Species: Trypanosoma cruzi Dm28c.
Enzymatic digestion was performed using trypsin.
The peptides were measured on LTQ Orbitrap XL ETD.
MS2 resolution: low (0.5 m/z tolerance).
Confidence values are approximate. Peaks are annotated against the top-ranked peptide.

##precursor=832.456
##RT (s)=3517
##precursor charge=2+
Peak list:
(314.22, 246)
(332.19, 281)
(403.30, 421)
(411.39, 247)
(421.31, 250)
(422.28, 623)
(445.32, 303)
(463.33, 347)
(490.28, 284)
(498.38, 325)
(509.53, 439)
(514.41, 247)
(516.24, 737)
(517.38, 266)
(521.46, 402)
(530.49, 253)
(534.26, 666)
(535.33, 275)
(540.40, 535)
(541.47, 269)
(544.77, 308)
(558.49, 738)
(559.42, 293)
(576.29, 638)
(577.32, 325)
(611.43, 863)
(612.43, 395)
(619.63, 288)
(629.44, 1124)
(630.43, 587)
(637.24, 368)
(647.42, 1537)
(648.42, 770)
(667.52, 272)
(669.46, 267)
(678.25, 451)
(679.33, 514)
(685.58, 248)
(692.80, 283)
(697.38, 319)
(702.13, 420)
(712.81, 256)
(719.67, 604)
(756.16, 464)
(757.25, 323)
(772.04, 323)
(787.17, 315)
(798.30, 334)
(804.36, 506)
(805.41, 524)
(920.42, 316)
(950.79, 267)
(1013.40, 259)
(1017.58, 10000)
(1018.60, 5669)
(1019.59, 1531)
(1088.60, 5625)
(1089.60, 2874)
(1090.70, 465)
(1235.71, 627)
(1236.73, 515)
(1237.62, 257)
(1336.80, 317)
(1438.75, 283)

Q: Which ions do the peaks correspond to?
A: y4 (422.28) | y5 +V (521.46) | y8 +NAV (805.41) | y8^2+ (403.30) | y10 +PD (1017.58) | y11 +A (1088.60) | y12 +F (1235.71) | y13 +T (1336.80) | b5 (576.29) | b6 +A (647.42) | b4-H2O (411.39) | b5-H2O (558.49) | b6-H2O (629.44) | b5-H2O iso1 (559.42) | b5 iso1 (577.32) | b6 iso1 (648.42) | y10 iso1 (1018.60) | y11 iso1 (1089.60) | y12 iso1 (1236.73)

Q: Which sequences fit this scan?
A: {"LITTFAPDNAVVFGAK": "almost certain"}